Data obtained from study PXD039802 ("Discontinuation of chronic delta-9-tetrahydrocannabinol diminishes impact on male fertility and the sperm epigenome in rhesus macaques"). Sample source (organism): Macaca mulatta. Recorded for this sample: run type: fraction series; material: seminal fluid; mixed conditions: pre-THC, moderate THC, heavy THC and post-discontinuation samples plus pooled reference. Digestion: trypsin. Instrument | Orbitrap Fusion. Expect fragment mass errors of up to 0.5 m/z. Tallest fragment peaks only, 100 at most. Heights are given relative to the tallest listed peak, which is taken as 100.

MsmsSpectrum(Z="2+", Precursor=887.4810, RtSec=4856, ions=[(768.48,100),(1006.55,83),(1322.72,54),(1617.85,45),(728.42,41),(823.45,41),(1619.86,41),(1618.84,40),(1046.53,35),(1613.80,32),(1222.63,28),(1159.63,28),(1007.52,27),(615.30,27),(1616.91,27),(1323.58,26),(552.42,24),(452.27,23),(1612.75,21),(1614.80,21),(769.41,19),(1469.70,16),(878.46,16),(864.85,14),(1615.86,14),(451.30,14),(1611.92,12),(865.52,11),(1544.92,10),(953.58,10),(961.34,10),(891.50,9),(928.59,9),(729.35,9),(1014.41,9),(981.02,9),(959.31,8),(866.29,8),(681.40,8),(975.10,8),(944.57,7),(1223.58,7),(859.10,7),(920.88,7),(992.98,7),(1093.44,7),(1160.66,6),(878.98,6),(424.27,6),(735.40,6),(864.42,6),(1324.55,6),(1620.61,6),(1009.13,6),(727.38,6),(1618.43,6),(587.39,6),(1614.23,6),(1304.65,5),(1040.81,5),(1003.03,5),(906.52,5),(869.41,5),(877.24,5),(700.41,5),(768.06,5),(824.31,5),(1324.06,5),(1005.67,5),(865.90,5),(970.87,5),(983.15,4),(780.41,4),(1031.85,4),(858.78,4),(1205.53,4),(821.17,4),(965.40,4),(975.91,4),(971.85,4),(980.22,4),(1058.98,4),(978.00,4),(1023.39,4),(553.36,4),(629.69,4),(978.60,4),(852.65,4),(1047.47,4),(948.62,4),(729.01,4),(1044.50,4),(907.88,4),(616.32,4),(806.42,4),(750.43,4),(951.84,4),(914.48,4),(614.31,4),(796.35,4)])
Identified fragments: 451.30 [y1], 552.42 [y2], 681.40 [y3], 768.48 [y4], 1046.53 [y6], 1159.63 [y7], 1322.72 [y8], 452.27 [b1], 615.30 [b2], 728.42 [b3], 891.50 [b4], 1006.55 [b5], 1222.63 [b7], 750.43 [y4-H2O], 865.52 [y5-H2O], 1304.65 [y8-H2O], 424.27 [a1], 587.39 [a2], 700.41 [a3], 878.46 [prec-H2O²⁺], 553.36 [y2 isotope], 616.32 [b2 isotope], 769.41 [y4 isotope], 1007.52 [b5 isotope], 1047.47 [y6 isotope], 1160.66 [y7 isotope], 1223.58 [b7 isotope]
Likeliest peptide: (tmtpro)-FYLYDSETK(tmtpro)
Est. probability: 0.99
Next best: none in contention
Modified residues: a TMTpro tag on the N-terminus and a TMTpro tag on K9 | Formula: C71[13C]14H126N12[15N]4O24 | Intensity explained: 47% | Backbone bonds with an ion: 8 of 8 | Protein: Peptidase metallopeptidase domain-containing protein (EGK_05766, A0A8J8XUI8) | Position in protein: 45-53 | Precursor neutral mass: 1772.947 Da